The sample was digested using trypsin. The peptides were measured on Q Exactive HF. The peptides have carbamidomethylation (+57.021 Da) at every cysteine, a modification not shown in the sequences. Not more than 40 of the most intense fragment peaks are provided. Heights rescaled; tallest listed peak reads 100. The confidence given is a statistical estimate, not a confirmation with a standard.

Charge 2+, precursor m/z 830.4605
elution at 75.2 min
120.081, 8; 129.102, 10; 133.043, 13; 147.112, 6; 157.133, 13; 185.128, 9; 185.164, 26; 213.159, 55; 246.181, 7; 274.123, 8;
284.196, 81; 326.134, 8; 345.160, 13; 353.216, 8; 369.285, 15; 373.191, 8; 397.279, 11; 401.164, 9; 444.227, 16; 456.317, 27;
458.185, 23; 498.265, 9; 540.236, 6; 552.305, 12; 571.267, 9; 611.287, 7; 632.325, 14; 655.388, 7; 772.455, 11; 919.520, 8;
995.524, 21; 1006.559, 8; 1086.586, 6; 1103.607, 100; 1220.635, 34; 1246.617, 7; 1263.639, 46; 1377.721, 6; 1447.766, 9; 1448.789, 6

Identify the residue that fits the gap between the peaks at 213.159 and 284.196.
Measured gap 71.037 versus residue mass 71.037: a match to alanine (A).

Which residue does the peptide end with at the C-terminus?
Lysine (K).

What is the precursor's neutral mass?
1658.906 Da, calculated as (m/z − 1.00728) × 2.

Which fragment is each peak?
147.112 [y1 +K], 246.181 [y2 +V], 456.317 [y4 +PI], 772.455 [y7 +TNT], 919.520 [y8 +F], 1006.559 [y9 +S], 1103.607 [y10 +P], 552.305 [y10^2], 1263.639 [y11 +C], 632.325 [y11^2], 1447.766 [y13 +AI], 213.159 [b2 +VL], 284.196 [b3 +A], 397.279 [b4 +I], 129.102 [y1-H2O], 1086.586 [y10-NH3], 1246.617 [y11-NH3], 185.164 [a2], 369.285 [a4], 157.133 [int. LA-CO], 185.128 [int. LA], 274.123 [int. IC], 345.160 [int. AIC], 120.081 [immonium F], 133.043 [immonium C(cam)]

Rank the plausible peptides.
VLAICPSFTNTPIVK (firm)

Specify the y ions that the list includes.
y1, y2, y4, y7, y8, y9, y10, y11 and y13.